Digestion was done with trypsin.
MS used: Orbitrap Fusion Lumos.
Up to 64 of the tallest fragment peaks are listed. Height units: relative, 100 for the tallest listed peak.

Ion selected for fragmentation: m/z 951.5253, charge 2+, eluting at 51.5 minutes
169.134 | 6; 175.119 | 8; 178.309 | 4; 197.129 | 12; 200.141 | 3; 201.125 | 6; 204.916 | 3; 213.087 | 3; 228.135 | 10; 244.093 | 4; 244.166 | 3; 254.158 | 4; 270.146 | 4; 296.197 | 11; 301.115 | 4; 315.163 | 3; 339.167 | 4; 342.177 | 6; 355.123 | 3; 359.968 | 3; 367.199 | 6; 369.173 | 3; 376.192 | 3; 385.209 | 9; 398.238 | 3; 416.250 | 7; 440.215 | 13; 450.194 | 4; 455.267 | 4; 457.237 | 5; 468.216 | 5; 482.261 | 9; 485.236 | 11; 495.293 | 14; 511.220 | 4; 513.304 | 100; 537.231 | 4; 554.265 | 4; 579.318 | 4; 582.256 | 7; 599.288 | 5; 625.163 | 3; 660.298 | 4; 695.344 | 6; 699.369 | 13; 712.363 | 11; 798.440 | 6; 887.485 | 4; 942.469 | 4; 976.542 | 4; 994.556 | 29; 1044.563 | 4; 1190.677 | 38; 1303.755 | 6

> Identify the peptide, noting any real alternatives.
  AGENLNLPVPVVGEPPATK	confident, 99%

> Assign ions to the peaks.
- int. PV-CO, 169.134
- int. PV, 197.129
- int. NL-CO, 200.141
- int. NL, 228.135
- int. EN, 244.093
- int. PAT, 270.146
- int. VPV, 296.197
- int. GEN, 301.115
- int. NLN, 342.177
- b_4-NH3, 355.123
- int. PPAT, 367.199
- int. VVGE, 385.209
- y_4-H2O, 398.238
- y_4, 416.250
- int. PVVGE, 482.261
- b_5, 485.236
- y_5-H2O, 495.293
- y_5, 513.304
- int. PVVGEP, 579.318
- b_6-NH3, 582.256
- b_7-NH3, 695.344
- y_7, 699.369
- b_7, 712.363
- y_8, 798.440
- y_17++, 887.485
- y_10-H2O, 976.542
- y_10, 994.556
- y_12, 1190.677
- y_13, 1303.755

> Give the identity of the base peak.
m/z 513.304 is identified as y_5, representing the last 5 residues (PPATK), charge 1+.